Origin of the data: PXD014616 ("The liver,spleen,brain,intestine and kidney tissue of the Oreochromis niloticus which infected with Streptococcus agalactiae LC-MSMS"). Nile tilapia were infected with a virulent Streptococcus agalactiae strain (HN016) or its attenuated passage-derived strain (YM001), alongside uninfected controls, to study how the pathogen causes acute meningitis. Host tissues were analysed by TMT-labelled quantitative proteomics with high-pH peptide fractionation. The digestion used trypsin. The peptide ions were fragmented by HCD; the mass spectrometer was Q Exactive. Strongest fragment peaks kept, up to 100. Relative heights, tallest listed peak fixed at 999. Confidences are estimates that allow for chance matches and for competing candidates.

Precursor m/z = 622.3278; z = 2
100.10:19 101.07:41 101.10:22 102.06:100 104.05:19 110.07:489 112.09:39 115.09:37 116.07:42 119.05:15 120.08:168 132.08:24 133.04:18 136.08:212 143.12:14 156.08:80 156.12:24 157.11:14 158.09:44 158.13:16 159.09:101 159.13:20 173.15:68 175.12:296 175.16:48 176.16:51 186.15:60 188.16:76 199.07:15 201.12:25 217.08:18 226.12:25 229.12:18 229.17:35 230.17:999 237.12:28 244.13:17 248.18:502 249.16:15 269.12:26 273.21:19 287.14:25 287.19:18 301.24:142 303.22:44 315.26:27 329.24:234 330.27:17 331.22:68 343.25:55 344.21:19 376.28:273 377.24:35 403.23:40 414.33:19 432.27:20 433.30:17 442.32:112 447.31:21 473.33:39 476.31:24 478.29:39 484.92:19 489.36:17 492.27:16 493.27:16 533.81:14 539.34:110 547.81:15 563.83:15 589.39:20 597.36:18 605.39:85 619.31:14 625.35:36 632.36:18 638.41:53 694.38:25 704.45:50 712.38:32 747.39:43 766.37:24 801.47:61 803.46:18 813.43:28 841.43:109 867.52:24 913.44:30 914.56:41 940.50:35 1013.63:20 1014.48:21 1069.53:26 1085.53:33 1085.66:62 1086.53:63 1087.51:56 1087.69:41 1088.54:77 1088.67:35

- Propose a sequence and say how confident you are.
    (tmt)-TFFSEVER (very strong)

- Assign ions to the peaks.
  230.17	tag ion
175.12	y1+
120.08	imm F
841.43	b5+
102.06	imm E
331.22	b1+
158.09	y1-NH3+
303.22	a1+
403.23	y3+
112.09	imm R-NH3
478.29	b2+
625.35	b3+
940.50	b6+
712.38	b4+
913.44	y7+
813.43	a5+
1069.53	b7+
694.38	b4-H2O+
287.14	y2-NH3+
766.37	y6+
597.36	a3+
157.11	y1-H2O+
619.31	y5+

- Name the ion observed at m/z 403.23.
  You are looking at y3+ at m/z 403.23, which corresponds to the last 3 residues (VER), charge 1+.

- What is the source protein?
  Proliferation-associated 2G4, a (PA2G4, A0A669F2T2), residues 262 to 269.

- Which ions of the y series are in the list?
  y1, y3, y5, y6 and y7.

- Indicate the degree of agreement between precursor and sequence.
  The error is -3.0 ppm, given a calculated m/z of 622.3296.